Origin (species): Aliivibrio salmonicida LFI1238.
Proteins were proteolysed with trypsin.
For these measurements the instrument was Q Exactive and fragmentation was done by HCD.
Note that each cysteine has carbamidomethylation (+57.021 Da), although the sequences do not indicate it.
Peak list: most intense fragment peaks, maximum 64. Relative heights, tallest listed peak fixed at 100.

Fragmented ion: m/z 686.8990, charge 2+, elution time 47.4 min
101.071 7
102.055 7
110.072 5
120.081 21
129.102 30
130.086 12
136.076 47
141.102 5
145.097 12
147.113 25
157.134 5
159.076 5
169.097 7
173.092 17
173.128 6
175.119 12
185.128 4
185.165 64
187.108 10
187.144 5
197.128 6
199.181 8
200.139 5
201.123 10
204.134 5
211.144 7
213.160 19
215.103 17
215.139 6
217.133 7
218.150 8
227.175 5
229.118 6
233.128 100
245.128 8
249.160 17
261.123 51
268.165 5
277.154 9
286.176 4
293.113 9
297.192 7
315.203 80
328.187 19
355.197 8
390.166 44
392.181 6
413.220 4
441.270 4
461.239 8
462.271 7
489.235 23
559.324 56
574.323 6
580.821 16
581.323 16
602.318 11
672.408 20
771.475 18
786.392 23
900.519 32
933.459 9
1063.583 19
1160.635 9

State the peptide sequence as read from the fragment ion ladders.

The 2+ precursor at m/z 686.8990 corresponds to a neutral mass of 1371.783 Da.

y ions: C-terminus first, starting mass water plus a proton (19.018):
y1 147.113: +128.095 = K
y2 218.150: +71.037 = A
y3 315.203: +97.053 = P
y4 462.271: +147.068 = F
y5 559.324: +97.053 = P
y6 672.408: +113.084 = L/I
y7 771.475: +99.067 = V
y8 900.519: +129.044 = E
y9 1063.583: +163.064 = Y
y10 1160.635: +97.052 = P
Between the last y ion and the whole peptide (MH+): 212.16 = a gap that fits L/I + V (order open)

Series: b; read from: N-terminus; start: a proton (1.007):
b2 213.160: +212.153 = a gap that fits L/I + V (order open)
b 602.318: +389.158 = a gap, left open

Partial sequence: [gap 212.153]PYEVLPFPAK. I and L are not distinguished.

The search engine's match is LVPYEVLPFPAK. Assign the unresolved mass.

212.153: LV, 212.152 by calculation
Whole peptide: calculated 1371.780 Da, measured 1371.783.

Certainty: confident
Marked peaks:
| m/z | ion |
|---|---|
| 233.128 | PY-CO internal |
| 315.203 | y3 |
| 185.165 | a2 |
| 559.324 | y5 |
| 261.123 | PY internal |
| 136.076 | Imm-Y |
| 390.166 | PYE internal |
| 900.519 | y8 |
| 129.102 | y1-H2O |
| 147.113 | y1 |
| 489.235 | VPYE internal |
| 120.081 | Imm-F |
| 672.408 | y6 |
| 1063.583 | y9 |
| 213.160 | b2 |
| 771.475 | y7 |
| 581.323 | y10 2+ iso1 |
| 580.821 | y10 2+ |
| 130.086 | y1-NH3 |
| 602.318 | b5 |
| 201.123 | y2-NH3 |
| 1160.635 | y10 |
| 293.113 | YE internal |
| 218.150 | y2 |
| 245.128 | PF internal |
| 169.097 | PA internal |
| 462.271 | y4 |
| 297.192 | y3-H2O |
| 217.133 | PF-CO internal |
| 102.055 | Imm-E |
| 211.144 | LP internal |
| 197.128 | VP internal |
| 229.118 | EV internal |
| 574.323 | a5 |
| 392.181 | YEV internal |
| 141.102 | PA-CO internal |
| 200.139 | y2-H2O |
| 413.220 | PFPA internal |
Likely also present: DVILFPSMRPQA, charge 2, m/z 687.37; its peaks: b2 215.103, b3 328.187, b4 441.270, y7 786.392, y8 933.459